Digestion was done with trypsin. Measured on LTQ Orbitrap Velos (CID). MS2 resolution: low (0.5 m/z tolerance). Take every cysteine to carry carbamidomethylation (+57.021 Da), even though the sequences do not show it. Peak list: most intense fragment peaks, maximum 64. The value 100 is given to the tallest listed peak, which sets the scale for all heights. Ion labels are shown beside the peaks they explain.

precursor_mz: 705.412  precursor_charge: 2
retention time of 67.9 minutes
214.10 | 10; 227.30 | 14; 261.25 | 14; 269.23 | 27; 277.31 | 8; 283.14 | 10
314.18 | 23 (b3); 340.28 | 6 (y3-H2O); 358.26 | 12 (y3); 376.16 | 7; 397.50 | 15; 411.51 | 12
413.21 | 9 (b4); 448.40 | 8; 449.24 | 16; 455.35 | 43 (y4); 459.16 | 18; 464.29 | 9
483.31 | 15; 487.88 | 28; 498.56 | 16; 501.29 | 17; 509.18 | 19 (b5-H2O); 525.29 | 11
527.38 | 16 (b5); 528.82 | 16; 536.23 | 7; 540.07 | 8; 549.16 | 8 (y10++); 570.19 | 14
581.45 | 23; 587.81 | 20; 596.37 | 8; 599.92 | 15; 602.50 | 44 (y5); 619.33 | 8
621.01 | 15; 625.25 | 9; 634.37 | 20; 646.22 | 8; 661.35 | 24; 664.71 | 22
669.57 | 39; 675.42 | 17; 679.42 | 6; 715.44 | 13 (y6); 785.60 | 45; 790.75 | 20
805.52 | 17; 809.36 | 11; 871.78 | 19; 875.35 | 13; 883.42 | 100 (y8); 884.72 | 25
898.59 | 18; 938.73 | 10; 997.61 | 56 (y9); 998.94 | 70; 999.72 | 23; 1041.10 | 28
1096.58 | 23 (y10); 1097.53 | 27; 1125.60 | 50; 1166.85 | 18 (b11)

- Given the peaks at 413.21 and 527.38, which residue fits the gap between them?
  The gap amounts to 114.17; the matching residue is asparagine (N) at residue mass 114.04.

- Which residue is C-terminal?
  That is lysine (K).

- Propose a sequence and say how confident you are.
  SLLVNPALFPNPK [almost certain]